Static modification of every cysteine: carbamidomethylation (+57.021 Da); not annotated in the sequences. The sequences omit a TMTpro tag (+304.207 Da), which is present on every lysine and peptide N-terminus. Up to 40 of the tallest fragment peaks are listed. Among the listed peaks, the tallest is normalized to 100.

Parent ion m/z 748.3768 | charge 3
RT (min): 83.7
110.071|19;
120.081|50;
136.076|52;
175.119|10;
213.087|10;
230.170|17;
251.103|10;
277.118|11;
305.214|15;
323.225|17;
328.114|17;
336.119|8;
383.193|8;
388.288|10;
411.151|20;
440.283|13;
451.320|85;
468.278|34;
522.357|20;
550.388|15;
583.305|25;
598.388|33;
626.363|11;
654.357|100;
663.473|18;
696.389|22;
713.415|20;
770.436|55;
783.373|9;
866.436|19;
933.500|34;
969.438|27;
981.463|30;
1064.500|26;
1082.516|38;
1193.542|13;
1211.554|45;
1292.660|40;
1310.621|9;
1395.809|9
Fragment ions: y(1) (451.320); y(2) (598.388); y(3) (713.415); y(4) (770.436); y(5) (933.500); b(1) (468.278); b(2) (654.357); b(4) (866.436); b(5) (981.463); b(6) (1082.516); b(7) (1211.554); b(8) (1310.621); y(3)-NH3 (696.389); b(6)-H2O (1064.500); b(7)-H2O (1193.542); a(1) (440.283); a(2) (626.363); internal PD (213.087); internal PDD (328.114); internal YGD (336.119); imm(F) (120.081); imm(Y) (136.076); intact tag (305.214)
Proposed peptide: YWPDDTEVYGDFK
Certainty: high
Close rivals: none
Elemental formula: C93[13C]14H149N17[15N]4O31; Cleavages seen: 11 of 12; Protein match: protein-tyrosine-phosphatase (Ptprk, A0ABK0LF19); Position in protein: 1044-1056; Precursor neutral mass: 2242.109 Da; Stretches of unproven order: P3-D4

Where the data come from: Source species: Rattus norvegicus. Sample details: material: hippocampus; time: young adult (8 weeks old at start); tmt mix: ethanol gavage and water gavage rats; fraction: 21. Proteolysis was carried out with trypsin. The experiment used Q Exactive HF as its mass spectrometer.